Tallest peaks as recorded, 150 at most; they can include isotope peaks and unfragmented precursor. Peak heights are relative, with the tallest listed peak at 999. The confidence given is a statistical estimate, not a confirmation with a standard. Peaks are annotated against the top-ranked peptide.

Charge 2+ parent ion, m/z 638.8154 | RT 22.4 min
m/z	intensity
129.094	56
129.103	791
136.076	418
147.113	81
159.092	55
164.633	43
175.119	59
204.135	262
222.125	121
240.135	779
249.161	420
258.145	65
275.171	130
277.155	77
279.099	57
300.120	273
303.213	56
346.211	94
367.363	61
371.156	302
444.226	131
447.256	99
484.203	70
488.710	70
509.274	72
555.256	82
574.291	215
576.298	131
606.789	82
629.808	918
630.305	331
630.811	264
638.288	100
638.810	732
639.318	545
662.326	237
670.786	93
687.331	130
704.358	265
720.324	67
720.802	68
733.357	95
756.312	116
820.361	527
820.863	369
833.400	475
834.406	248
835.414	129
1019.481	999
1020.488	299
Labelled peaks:
ion	m/z
y1	147.113
y2	204.135
y3	275.171
y4	346.211
y5	447.256
y6	576.298
y7	704.358
y8	833.400
y9	1019.481
y10^2	574.291
b2	258.145
b3	444.226
y1-H2O	129.103
y7-NH3	687.331
b2-H2O	240.135
b4-H2O	555.256
precursor-H2O^2	629.808
precursor^2	638.810
imm. W	159.092
precursor-H2O^2 isotope	630.305
precursor-H2O^2 2nd isotope	630.811
y8 isotope	834.406
y8 2nd isotope	835.414
y9 isotope	1020.488
Proposed sequence: EKWEQETAAGK 0.99
Calculated monoisotopic mass: 1275.6095 Da
Intensity explained: 63%
Source protein: Smoothelin-like protein 2 (SMTNL2, Q2TAL5)
Species: Homo sapiens
Measured neutral mass: 1275.616 Da
Order not fixed by the main ion series: none

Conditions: Organism: Homo sapiens. These are HCD spectra.